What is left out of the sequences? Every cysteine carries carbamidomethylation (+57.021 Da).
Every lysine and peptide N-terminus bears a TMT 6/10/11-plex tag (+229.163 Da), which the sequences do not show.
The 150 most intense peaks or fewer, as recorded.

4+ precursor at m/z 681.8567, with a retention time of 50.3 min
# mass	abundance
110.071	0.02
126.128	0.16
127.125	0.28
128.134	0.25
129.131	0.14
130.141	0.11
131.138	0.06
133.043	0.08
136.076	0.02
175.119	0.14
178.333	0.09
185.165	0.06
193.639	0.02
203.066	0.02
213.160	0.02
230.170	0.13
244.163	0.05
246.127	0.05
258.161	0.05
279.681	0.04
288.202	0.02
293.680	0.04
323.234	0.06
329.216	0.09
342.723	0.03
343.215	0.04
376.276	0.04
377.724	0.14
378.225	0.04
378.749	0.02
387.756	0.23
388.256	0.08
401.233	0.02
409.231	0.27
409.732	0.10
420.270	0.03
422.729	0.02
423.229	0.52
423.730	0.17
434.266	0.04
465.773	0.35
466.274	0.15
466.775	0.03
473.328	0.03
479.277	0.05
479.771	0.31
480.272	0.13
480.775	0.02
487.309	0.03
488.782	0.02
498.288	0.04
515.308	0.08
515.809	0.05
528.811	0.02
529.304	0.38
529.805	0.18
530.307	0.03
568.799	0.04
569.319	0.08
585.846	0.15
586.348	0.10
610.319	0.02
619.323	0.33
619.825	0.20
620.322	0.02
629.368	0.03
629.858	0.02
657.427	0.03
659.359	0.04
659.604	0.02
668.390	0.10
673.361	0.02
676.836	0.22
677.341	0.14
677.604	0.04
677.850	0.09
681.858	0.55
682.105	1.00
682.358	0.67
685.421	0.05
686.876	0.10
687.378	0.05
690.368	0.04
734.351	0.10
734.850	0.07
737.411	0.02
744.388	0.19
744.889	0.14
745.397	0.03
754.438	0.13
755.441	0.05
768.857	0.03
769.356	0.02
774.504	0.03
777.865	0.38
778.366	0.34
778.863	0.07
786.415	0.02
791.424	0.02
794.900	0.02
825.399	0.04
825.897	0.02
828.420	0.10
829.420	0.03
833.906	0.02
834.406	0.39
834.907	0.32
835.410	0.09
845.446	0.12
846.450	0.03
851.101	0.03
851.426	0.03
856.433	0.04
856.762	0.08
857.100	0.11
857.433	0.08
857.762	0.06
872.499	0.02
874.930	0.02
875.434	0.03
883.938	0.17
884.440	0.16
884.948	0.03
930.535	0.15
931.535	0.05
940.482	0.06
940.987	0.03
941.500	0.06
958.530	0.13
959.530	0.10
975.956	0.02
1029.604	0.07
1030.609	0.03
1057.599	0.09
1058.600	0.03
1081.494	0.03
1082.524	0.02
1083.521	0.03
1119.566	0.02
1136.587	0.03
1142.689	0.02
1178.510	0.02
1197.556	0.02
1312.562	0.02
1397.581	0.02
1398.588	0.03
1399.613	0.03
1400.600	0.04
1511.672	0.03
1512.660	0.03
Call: REAVCIVLSDDTCSDEKIR (prob. 0.99)
Mods: only the fixed ones
Calculated monoisotopic mass: 2723.3988 Da
Precursor mass error: -0.4 ppm
Explained intensity: 80%
Backbone bonds with an ion: 17 of 18
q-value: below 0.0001
Taxon: Homo sapiens
Measured neutral mass: 2723.398 Da
Order not shown by the fragments: S14-D15
Interpreted peaks: 126.128 [tag reporter], 127.125 [tag reporter], 128.134 [tag reporter], 129.131 [tag reporter], 130.141 [tag reporter], 131.138 [tag reporter], 133.043 [immonium C(cam)], 175.119 [y1], 185.165 [int(IV-CO)], 193.639 [b1(2+)], 203.066 [int(SD)], 213.160 [int(IV)], 230.170 [cleaved tag], 258.161 [b2(2+)], 288.202 [y2], 293.680 [b3(2+)], 323.234 [y3(2+)], 343.215 [b4(2+)], 378.749 [y4-H2O(2+)], 387.756 [y4(2+)], 388.256 [y4(2+) iso1], 423.229 [b5(2+)], 423.730 [b5(2+) iso1], 479.771 [b6(2+)], 480.272 [b6(2+) iso1], 480.775 [b6(2+) iso2], 487.309 [int(EK)], 488.782 [y6(2+)], 498.288 [b2-NH3], 515.308 [b2], 529.304 [b7(2+)], 529.805 [b7(2+) iso1], 530.307 [b7(2+) iso2], 568.799 [y7(2+)], 569.319 [b3-NH3], 585.846 [b8(2+)], 586.348 [b8(2+) iso1], 610.319 [y8-H2O(2+)], 619.323 [y8(2+)], 619.825 [y8(2+) iso1], 620.322 [y8(2+) iso2], 629.368 [b9(2+)], 657.427 [a4], 668.390 [b4-NH3], 676.836 [y9(2+)], 677.341 [y9(2+) iso1], 677.604 [precursor-NH3(4+)], 677.850 [precursor-NH3(4+) iso1], 681.858 [precursor(4+)], 682.105 [precursor(4+) iso1], 682.358 [precursor(4+) iso2], 685.421 [b4], 686.876 [b10(2+)], 687.378 [b10(2+) iso1], 734.351 [y10(2+)], 734.850 [y10(2+) iso1], 744.388 [b11(2+)], 744.889 [b11(2+) iso1], 745.397 [b11(2+) iso2], 768.857 [y11-H2O(2+)], 769.356 [y11-H2O(2+) iso1], 774.504 [y4], 777.865 [y11(2+)], 778.366 [y11(2+) iso1], 778.863 [y11(2+) iso2], 794.900 [b12(2+)], 825.399 [y12-H2O(2+)], 825.897 [y12-H2O(2+) iso1], 828.420 [b5-NH3], 829.420 [b5-NH3 iso1], 834.406 [y12(2+)], 834.907 [y12(2+) iso1], 835.410 [y12(2+) iso2], 845.446 [b5], 846.450 [b5 iso1], 872.499 [y5-NH3], 874.930 [b13(2+)], 875.434 [b13(2+) iso1], 883.938 [y13(2+)], 884.440 [y13(2+) iso1], 884.948 [y13(2+) iso2], 930.535 [a6], 931.535 [a6 iso1], 940.482 [y14(2+)], 940.987 [y14(2+) iso1], 941.500 [b6-NH3], 958.530 [b6], 959.530 [b6 iso1], 975.956 [b15(2+)], 1029.604 [a7], 1030.609 [a7 iso1], 1057.599 [b7], 1058.600 [b7 iso1], 1119.566 [y7-NH3], 1136.587 [y7]

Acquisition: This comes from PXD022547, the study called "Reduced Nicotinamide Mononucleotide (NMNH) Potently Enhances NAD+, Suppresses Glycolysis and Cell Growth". The sample derives from Homo sapiens. Conditions of this sample: material: cultured cells. Protease: trypsin. How were the spectra acquired? On Orbitrap Fusion Lumos, using HCD.